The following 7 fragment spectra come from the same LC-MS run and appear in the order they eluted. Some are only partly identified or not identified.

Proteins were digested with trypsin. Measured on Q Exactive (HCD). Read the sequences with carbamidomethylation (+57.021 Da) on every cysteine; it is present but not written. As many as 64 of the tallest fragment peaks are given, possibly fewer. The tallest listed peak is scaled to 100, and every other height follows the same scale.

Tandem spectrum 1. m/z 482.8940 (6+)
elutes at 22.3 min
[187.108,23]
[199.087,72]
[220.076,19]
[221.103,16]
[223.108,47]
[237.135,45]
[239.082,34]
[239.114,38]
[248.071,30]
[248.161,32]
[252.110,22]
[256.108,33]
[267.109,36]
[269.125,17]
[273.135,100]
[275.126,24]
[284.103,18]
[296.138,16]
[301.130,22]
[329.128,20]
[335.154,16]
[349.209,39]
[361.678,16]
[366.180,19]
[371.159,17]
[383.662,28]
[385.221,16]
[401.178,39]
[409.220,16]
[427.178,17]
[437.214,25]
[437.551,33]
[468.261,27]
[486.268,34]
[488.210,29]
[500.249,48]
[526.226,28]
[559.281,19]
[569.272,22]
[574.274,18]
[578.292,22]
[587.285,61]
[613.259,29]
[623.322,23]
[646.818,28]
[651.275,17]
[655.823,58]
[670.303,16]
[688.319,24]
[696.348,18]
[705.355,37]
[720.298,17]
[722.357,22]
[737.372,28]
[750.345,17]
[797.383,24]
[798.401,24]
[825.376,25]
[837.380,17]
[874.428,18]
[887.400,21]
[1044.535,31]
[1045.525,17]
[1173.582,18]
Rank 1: NWVERN(+0.98)SYSCSVVHEGLHNHHTTK
Probability correct: 75%
Next best: NWVER(+0.98)NSYSCSVVHEGLHNHHTTK (prob. 10%)
Annotated peaks for the leading candidate: 248.161 y2 | 273.135 a2 | 284.103 b2-NH3 | 301.130 b2 | 349.209 y3 | 366.180 int. VHE | 385.221 int. VER | 401.178 int. ERN(+0.98) | 437.214 int. HEGL | 437.551 y11³⁺ | 468.261 y4-H2O | 486.268 y4 | 488.210 int. ERN(+0.98)S | 500.249 int. VERN(+0.98) | 526.226 int. HNHH | 578.292 y10-H2O²⁺ | 623.322 y5 | 646.818 y11-H2O²⁺ | 655.823 y11²⁺ | 696.348 y12-H2O²⁺ | 705.355 y12²⁺ | 737.372 y6 | 798.401 y14²⁺ | 874.428 y7 | 887.400 b7 | 1044.535 y9 | 1173.582 y10

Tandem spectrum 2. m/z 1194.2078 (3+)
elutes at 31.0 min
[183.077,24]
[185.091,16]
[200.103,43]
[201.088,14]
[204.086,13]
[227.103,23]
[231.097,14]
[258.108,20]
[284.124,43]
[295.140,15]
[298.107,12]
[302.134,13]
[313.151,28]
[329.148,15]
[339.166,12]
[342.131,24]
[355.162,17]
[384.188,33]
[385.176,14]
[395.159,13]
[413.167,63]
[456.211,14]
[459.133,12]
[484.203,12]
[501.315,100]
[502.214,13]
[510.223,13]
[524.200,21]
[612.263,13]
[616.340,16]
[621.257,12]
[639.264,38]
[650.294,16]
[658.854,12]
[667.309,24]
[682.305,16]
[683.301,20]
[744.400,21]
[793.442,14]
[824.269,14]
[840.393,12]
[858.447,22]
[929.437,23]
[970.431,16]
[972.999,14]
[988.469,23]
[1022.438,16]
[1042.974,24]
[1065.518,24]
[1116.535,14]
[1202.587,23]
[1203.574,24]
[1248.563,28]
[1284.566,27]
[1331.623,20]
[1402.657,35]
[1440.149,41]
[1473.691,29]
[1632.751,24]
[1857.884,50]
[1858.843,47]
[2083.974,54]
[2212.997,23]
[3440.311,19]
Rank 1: AQETEAAPSQAPADEPEPESAAAQSQEN(+0.98)QDTRPK via the M+1 peak
Probability correct: 90%
Formula: C145H227N43O63
Theoretical neutral mass: 3578.5881 Da
Protein match: Melanoma-associated antigen D2 (MAGED2, Q9UNF1)
Taxon: Homo sapiens
Annotated peaks: 183.077 b2-NH3 | 185.091 int. PS | 200.103 b2 | 201.088 int. EA | 227.103 int. EP | 231.097 int. ET | 258.108 int. QE | 284.124 int. PAD | 295.140 int. PSQ-H2O | 302.134 int. TEA | 313.151 int. PSQ | 329.148 b3 | 342.131 int. DEP | 355.162 int. APAD | 384.188 int. APSQ | 413.167 b4-NH3 | 456.211 int. PESAA | 501.315 y4 | 510.223 int. PADEP | 612.263 b6-H2O | 616.340 y5 | 639.264 int. PADEPE | 683.301 b7-H2O | 744.400 y6 | 929.437 y17²⁺ | 988.469 y8 | 1116.535 y9 | 1203.574 y10 | 1248.563 y23²⁺ | 1331.623 y11 | 1402.657 y12 | 1440.149 y27²⁺ | 1473.691 y13 | 2083.974 y19 | 2212.997 y20

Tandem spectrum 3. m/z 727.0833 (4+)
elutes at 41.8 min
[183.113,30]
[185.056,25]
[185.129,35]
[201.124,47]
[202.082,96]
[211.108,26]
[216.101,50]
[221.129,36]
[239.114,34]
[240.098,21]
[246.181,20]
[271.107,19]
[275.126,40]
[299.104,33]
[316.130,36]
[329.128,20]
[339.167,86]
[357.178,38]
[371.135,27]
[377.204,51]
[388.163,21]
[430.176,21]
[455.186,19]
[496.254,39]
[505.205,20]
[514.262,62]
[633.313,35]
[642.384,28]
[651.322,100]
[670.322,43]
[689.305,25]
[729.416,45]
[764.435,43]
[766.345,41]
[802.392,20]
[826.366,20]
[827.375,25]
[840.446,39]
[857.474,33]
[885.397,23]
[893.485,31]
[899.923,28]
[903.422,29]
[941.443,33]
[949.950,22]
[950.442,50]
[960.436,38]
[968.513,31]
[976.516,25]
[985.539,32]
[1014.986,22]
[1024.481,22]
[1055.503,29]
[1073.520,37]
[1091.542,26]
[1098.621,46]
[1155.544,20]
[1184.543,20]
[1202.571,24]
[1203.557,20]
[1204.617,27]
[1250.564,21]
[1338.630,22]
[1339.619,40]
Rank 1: SNWEAGNTFTCSVLHEGLHNHHTEK
Probability correct: 90%
Formula: C124H181N39O41S
Theoretical neutral mass: 2904.2998 Da
Annotated peaks: 185.056 b2-NH3 | 202.082 b2 | 371.135 b3-NH3 | 377.204 y3 | 388.163 b3 | 430.176 int. NWE | 496.254 y4-H2O | 514.262 y4 | 633.313 y5-H2O | 651.322 y5 | 885.397 y7-NH3 | 941.443 y16-NH3²⁺ | 949.950 y16²⁺ | 1055.503 y9-NH3 | 1184.543 y10-NH3 | 1250.564 y22-H2O²⁺ | 1338.630 y11

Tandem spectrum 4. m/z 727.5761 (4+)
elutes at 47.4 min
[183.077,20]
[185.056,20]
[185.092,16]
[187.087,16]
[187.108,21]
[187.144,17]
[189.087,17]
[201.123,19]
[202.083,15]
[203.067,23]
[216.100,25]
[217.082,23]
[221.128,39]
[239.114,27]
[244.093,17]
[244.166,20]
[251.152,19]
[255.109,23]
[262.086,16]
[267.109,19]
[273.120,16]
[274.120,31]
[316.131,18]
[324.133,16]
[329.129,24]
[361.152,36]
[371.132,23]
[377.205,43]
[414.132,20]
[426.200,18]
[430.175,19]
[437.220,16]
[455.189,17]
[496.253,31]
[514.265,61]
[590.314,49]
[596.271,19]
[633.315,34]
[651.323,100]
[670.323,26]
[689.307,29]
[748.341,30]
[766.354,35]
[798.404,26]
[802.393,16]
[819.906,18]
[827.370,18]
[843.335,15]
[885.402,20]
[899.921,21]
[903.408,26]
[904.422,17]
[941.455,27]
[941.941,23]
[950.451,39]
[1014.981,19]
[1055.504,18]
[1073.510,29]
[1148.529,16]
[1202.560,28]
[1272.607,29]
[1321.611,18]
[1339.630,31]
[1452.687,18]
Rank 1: SNWEAGN(+0.98)TFTCSVLHEGLHN(+0.98)HHTEK
Probability correct: 45%
Next best: SN(+0.98)WEAGNTFTCSVLHEGLHN(+0.98)HHTEK (prob. 40%)
Annotated peaks for the leading candidate: 185.056 b2-NH3 | 187.108 int. SV | 189.087 int. N(+0.98)T-CO | 202.083 b2 | 217.082 int. N(+0.98)T | 239.114 int. HT | 244.093 int. AGN(+0.98) | 251.152 int. LH | 262.086 int. TC | 267.109 int. HE | 316.131 int. WE | 324.133 int. HEG | 371.132 b3-NH3 | 377.205 y3 | 430.175 int. NWE | 496.253 y4-H2O | 514.265 y4 | 633.315 y5-H2O | 651.323 y5 | 670.323 y11²⁺ | 748.341 y6-H2O | 766.354 y6 | 819.906 y14²⁺ | 843.335 b8-H2O | 885.402 y7-H2O | 899.921 y15²⁺ | 903.408 y7 | 941.455 y16-H2O²⁺ | 941.941 y16-NH3²⁺ | 950.451 y16²⁺ | 1014.981 y17-H2O²⁺ | 1055.504 y9-H2O | 1073.510 y9 | 1202.560 y10 | 1321.611 y11-H2O | 1339.630 y11 | 1452.687 y12

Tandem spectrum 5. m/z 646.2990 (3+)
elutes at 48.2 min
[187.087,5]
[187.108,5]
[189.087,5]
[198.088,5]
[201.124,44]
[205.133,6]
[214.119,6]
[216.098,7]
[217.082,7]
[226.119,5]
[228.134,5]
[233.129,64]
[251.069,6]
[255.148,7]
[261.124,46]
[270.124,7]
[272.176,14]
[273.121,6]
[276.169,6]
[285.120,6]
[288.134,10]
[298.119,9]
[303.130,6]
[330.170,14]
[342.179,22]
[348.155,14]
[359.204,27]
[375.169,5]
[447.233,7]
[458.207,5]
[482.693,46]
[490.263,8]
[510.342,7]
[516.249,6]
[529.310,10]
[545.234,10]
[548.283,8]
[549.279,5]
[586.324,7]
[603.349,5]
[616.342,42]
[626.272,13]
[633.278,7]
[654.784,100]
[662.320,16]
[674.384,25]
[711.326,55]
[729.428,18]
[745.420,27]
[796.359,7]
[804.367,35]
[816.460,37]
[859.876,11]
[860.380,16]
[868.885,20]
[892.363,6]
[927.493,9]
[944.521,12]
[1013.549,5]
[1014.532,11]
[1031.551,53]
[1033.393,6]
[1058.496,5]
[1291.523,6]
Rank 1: SLEWIGNFHPYN(+0.98)DDTK
Probability correct: 45%
Next best: SLEWIGN(+0.98)FHPYNDDTK (prob. 25%)
Annotated peaks for the leading candidate: 201.124 b2 | 330.170 b3 | 516.249 b4 | 626.272 y10²⁺ | 654.784 y11²⁺ | 711.326 y12²⁺ | 804.367 y13²⁺ | 859.876 y14-H2O²⁺ | 860.380 y14-NH3²⁺ | 868.885 y14²⁺ | 1291.523 y11-NH3

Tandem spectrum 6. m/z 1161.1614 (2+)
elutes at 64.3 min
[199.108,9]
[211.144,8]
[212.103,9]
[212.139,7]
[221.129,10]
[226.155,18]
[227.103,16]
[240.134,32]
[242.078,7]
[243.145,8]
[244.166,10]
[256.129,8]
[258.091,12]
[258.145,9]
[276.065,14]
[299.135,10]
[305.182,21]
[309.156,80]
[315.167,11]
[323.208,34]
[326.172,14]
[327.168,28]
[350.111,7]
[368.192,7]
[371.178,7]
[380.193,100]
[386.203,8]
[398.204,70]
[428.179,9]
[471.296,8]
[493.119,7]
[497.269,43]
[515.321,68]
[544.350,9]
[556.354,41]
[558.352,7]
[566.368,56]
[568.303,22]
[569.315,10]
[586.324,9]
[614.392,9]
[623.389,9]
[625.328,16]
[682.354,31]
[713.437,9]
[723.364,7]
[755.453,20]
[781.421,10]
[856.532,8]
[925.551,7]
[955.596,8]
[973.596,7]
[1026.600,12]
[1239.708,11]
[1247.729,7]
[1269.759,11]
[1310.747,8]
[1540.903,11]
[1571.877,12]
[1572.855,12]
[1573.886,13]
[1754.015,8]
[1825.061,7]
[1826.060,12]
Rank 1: (+26.02)-GGVSAVAGGVTAVGSAVVNKVPLTGK
Probability correct: 90%
Theoretical neutral mass: 2320.3114 Da
Protein match: Transmembrane protein 263 (TMEM263, Q8WUH6)
Taxon: Homo sapiens
Annotated peaks: 211.144 int. PL | 212.139 a3 | 240.134 b3 | 243.145 int. NK | 258.145 int. VSA | 305.182 y3 | 309.156 b4-H2O | 315.167 int. GVSA | 327.168 b4 | 380.193 b5-H2O | 398.204 b5 | 497.269 b6 | 515.321 y5 | 568.303 b7 | 614.392 y6 | 625.328 b8 | 682.354 b9 | 781.421 b10 | 856.532 y8 | 955.596 y9 | 1269.759 y13 | 1540.903 y16 | 1754.015 y19 | 1825.061 y20 | 1826.060 y20 13C

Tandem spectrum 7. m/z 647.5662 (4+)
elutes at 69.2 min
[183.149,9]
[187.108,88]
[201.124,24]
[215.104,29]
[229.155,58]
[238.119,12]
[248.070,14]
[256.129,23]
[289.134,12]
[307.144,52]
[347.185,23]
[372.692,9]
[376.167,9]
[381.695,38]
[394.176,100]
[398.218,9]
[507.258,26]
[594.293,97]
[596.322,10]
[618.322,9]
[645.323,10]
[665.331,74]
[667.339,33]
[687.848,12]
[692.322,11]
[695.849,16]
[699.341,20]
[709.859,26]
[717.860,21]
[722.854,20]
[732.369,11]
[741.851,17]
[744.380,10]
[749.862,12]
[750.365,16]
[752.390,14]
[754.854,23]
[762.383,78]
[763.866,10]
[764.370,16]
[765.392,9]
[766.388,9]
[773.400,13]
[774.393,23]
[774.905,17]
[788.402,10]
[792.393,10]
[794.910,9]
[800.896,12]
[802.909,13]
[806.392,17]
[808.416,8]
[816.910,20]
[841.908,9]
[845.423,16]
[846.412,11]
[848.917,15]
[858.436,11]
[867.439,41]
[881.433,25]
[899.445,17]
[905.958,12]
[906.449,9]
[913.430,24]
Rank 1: unidentified